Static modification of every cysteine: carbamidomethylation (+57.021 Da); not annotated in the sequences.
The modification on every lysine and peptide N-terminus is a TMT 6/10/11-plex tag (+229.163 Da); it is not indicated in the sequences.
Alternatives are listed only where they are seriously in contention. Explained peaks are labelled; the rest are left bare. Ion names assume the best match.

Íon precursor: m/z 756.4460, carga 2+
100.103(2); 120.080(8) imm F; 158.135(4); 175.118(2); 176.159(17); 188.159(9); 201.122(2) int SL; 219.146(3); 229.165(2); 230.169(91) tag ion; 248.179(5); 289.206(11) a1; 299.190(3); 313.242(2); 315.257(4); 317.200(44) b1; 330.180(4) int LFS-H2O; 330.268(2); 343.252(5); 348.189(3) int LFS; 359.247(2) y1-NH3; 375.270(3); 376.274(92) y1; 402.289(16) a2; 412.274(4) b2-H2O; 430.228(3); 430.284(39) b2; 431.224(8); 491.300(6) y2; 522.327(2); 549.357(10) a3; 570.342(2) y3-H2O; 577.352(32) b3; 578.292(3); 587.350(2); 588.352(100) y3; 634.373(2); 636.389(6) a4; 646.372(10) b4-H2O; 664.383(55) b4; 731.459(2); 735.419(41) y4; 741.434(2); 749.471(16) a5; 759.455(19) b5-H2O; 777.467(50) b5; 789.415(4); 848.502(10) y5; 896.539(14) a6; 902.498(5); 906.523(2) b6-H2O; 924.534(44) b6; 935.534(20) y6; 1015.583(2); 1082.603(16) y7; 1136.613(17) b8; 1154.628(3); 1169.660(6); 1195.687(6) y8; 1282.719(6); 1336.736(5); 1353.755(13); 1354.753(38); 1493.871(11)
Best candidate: SLFSLFPDK (99%)
Modified residues: only the fixed ones; Protein match: Tripeptidyl-peptidase 2 (NEMVEDRAFT_v1g176183, A7T1C0); Protein positions: 115-123; Precursor neutral mass: 1510.877 Da; Order taken from the database: none

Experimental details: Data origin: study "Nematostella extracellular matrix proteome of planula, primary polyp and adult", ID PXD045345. The sample analysed here came from Nematostella vectensis. Sample conditions: material: decellularized mesoglea (extracellular matrix). The peptides come from proteins digested with trypsin. Spectra from Q Exactive.